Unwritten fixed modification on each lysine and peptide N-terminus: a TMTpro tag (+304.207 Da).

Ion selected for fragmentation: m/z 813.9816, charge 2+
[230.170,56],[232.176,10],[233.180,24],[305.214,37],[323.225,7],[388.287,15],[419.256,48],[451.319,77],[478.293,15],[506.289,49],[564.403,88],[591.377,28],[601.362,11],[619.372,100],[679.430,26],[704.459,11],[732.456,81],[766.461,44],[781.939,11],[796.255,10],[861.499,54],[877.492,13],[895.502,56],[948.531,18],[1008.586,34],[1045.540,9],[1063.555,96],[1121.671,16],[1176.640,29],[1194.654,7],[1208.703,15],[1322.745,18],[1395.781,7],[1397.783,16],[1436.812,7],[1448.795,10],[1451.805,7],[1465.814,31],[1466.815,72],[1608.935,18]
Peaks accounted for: 305.214 = whole tag | 419.256 = b1+ | 451.319 = y1+ | 478.293 = a2+ | 506.289 = b2+ | 564.403 = y2+ | 591.377 = a3+ | 601.362 = b3-H2O+ | 619.372 = b3+ | 679.430 = y3+ | 704.459 = a4+ | 732.456 = b4+ | 766.461 = y4+ | 861.499 = b5+ | 877.492 = y5-H2O+ | 895.502 = y5+ | 948.531 = b6+ | 1008.586 = y6+ | 1045.540 = b7-H2O+ | 1063.555 = b7+ | 1121.671 = y7+ | 1176.640 = b8+ | 1208.703 = y8+
Assignment: NSLIESDLK (0.99)
Mods: only the fixed ones; Molecular formula: C59[13C]14H125N13[15N]4O23; Theoretical neutral mass: 1625.9485 Da; Precursor error: +0.1 ppm; Source protein: Nebulin (Neb, A0A571BF58); Order not fixed by the main ion series: none

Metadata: Organism of origin: Mus musculus. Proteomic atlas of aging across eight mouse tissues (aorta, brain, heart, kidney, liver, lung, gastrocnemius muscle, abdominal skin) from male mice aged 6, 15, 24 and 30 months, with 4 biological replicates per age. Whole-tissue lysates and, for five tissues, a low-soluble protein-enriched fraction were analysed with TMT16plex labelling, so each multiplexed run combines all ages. The sample: strain: C57BL/6J; genotype: wild type; mixed in run: ages 6, 15, 24 and 30 months. Digestion enzyme: trypsin. The spectra were recorded on Orbitrap Fusion Lumos.